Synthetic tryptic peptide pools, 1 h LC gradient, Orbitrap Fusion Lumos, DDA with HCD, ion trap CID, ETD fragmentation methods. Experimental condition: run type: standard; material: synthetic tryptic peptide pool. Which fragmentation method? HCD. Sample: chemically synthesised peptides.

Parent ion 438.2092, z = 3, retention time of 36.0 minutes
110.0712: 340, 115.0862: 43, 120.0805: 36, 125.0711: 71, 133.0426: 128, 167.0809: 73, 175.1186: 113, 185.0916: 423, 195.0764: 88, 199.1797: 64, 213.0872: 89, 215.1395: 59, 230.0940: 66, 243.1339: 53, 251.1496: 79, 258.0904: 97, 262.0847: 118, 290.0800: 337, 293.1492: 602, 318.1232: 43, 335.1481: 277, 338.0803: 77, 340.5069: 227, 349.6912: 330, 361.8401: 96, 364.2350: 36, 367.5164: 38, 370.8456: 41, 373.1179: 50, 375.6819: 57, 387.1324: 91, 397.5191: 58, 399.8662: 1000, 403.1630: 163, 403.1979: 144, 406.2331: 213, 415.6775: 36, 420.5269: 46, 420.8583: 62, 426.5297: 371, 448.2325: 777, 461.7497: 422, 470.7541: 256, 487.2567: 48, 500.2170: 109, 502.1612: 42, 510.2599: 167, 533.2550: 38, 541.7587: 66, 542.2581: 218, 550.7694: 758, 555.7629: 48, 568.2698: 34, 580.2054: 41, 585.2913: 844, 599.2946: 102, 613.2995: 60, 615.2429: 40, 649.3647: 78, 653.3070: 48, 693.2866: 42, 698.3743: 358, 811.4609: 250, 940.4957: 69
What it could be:
* DPC[Carbamidomethyl]ELLHLC[Carbamidomethyl]R: 99%
Modified residues: carbamidomethylation on C3 and carbamidomethylation on C9
Explained intensity: 82%
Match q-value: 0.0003
Explained peaks:
m/z 399.8662: y9(3+)
m/z 585.2913: y4
m/z 448.2325: y3
m/z 550.7694: y8(2+)
m/z 293.1492: y4(2+)
m/z 185.0916: a2
m/z 461.7497: y7-18(2+)
m/z 698.3743: y5
m/z 110.0712: imm(H)
m/z 290.0800: C[Carbamidomethyl]E internal
m/z 349.6912: y5(2+)
m/z 335.1481: y2
m/z 470.7541: y7(2+)
m/z 811.4609: y6
m/z 542.2581: y8-17(2+)
m/z 406.2331: y6(2+)
m/z 403.1630: C[Carbamidomethyl]EL internal
m/z 133.0426: imm(C(cam))
m/z 262.0847: C[Carbamidomethyl]E-28 internal
m/z 175.1186: y1
m/z 500.2170: PC[Carbamidomethyl]EL internal
m/z 599.2946: y9(2+)
m/z 258.0904: PC[Carbamidomethyl] internal
m/z 387.1324: PC[Carbamidomethyl]E internal
m/z 213.0872: b2
m/z 195.0764: b2-18
m/z 251.1496: LH internal
m/z 940.4957: y7
m/z 541.7587: y8-18(2+)
m/z 230.0940: PC[Carbamidomethyl]-28 internal
m/z 613.2995: PC[Carbamidomethyl]ELL internal
m/z 215.1395: EL-28 internal
m/z 243.1339: EL internal
m/z 373.1179: b3
m/z 318.1232: y2-17
m/z 502.1612: b4
m/z 615.2429: b5
m/z 367.5164: y8(3+)
m/z 364.2350: LLH internal
m/z 568.2698: y4-17